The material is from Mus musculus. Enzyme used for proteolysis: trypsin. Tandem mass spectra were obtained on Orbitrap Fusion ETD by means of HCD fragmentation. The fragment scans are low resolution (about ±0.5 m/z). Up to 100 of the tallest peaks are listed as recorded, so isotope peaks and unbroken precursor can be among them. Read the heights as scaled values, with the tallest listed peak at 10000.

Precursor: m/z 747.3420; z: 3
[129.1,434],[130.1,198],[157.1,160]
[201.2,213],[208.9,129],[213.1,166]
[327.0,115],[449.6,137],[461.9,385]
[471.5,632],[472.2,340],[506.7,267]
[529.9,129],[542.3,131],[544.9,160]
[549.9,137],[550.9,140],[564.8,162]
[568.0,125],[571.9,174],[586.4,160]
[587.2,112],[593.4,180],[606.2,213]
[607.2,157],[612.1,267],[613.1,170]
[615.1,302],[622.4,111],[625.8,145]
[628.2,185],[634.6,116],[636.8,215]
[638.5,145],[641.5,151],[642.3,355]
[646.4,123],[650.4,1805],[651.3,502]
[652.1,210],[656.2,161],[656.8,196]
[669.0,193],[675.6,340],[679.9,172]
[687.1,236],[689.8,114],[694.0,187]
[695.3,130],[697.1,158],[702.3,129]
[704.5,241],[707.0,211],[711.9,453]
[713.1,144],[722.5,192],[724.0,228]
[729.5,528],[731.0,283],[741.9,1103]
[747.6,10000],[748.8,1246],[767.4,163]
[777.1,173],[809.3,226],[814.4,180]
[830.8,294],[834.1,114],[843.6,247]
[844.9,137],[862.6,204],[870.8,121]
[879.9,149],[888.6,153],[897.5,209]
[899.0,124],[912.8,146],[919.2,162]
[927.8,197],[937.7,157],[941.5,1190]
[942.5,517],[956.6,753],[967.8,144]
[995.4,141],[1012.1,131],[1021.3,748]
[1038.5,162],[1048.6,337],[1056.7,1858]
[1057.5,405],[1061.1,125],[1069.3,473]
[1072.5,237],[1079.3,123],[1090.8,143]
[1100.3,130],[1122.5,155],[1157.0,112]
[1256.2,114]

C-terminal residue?
Lysine, written K.

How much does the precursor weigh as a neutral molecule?
2239.004 Da, which is the difference m/z − 1.00728 multiplied by 3.

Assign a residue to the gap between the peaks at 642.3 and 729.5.
gap=87.2; residue=serine (S); residue mass=87.0

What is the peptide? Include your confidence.
KAEGEREGEGGAGAPDSSSFSSK
Assignment confidence: 0.99

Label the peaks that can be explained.
y22²⁺ 1056.7; b14²⁺ 650.4; y9 941.5; y20²⁺ 956.6; y21²⁺ 1021.3; y9²⁺ 471.5; y7 729.5; y9+i 942.5; y11 1069.3; y1-H2O 129.1; y6 642.3; b13²⁺ 615.1; y10²⁺ 506.7; b18²⁺ 843.6; y19²⁺ 927.8; y14²⁺ 628.2; b22-H2O²⁺ 1038.5; b12²⁺ 586.4; b14-H2O²⁺ 641.5; b11²⁺ 550.9